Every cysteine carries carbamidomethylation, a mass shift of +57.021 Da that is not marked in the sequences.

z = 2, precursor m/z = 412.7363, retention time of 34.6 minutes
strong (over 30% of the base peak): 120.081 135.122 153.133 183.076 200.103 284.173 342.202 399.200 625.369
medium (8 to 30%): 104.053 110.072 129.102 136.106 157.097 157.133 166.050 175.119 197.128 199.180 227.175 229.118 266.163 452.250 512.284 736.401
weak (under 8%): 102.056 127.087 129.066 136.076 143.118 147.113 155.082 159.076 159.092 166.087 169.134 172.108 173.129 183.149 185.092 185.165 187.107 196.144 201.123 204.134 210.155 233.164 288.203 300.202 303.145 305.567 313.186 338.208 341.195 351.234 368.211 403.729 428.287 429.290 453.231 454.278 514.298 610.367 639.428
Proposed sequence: AQLIDMK[+6.0201], confident, 99%
Mods: a heavy SILAC label on K7; Calculated mass: 823.4569 Da; Bond coverage: 5 of 6; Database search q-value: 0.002; Precursor neutral mass: 823.458 Da; Order not shown by the fragments: A1-Q2
Ion assignments:
imm M	104.053
y(1)-H2O	135.122
y(1)-NH3	136.106
y(1)	153.133
a(2)	172.108
b(2)-NH3	183.076
internal-LI-CO	199.180
b(2)	200.103
internal-ID-CO	201.123
internal-LI	227.175
internal-ID	229.118
y(2)-H2O	266.163
y(2)	284.173
b(3)	313.186
internal-LID	342.202
y(6)-H2O^2	368.211
y(3)	399.200
prec-H2O^2	403.729
y(4)	512.284
y(5)	625.369
y(6)-NH3	736.401

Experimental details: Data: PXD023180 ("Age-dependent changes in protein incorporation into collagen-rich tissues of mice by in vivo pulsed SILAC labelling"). Taxonomy: Mus musculus. Sample conditions: treatment: pulsed SILAC heavy lysine diet. Peptides were generated by digestion with trypsin. The experiment used HCD for fragmentation.